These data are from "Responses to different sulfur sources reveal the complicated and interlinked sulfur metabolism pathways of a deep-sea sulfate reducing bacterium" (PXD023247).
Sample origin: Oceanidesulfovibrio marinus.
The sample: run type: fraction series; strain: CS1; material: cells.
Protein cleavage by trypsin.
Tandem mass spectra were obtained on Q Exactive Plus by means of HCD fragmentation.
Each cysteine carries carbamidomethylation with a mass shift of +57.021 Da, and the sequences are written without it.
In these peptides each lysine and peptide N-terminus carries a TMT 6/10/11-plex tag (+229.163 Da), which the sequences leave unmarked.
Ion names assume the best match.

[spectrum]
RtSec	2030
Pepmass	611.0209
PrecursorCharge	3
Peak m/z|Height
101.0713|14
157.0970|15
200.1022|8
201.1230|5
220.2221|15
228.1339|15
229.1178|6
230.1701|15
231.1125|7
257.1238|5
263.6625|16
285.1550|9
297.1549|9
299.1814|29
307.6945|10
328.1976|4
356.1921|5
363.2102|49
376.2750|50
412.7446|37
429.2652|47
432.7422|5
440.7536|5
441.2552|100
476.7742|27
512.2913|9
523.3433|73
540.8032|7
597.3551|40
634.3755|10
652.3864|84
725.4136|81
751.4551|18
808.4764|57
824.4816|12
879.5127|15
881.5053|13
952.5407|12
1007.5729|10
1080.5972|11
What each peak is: imm Q = 101.0713, internal VG = 157.0970, internal AQ = 200.1022, internal VE-CO = 201.1230, internal QV = 228.1339, internal VE = 229.1178, whole tag = 230.1701, internal GAAG = 257.1238, internal QVG = 285.1550, internal QPA = 297.1549, internal AQVG = 356.1921, y1 = 376.2750, b2 = 429.2652, y2 = 523.3433, b4 = 597.3551, y3-H2O = 634.3755, y3 = 652.3864, b5 = 725.4136, y4 = 751.4551, y5 = 808.4764, b6 = 824.4816, y6 = 879.5127, b7 = 881.5053, b8 = 952.5407, y8 = 1007.5729, b10 = 1080.5972
Top hit: AQPAQVGAAGVEFK (0.99)
PTMs: only the fixed ones; Error: +0.2 ppm; Intensity explained: 67%; Backbone bonds with an ion: 11 of 13; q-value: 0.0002; Measured neutral mass: 1830.041 Da; Order not shown by the fragments: A1-Q2, P3-A4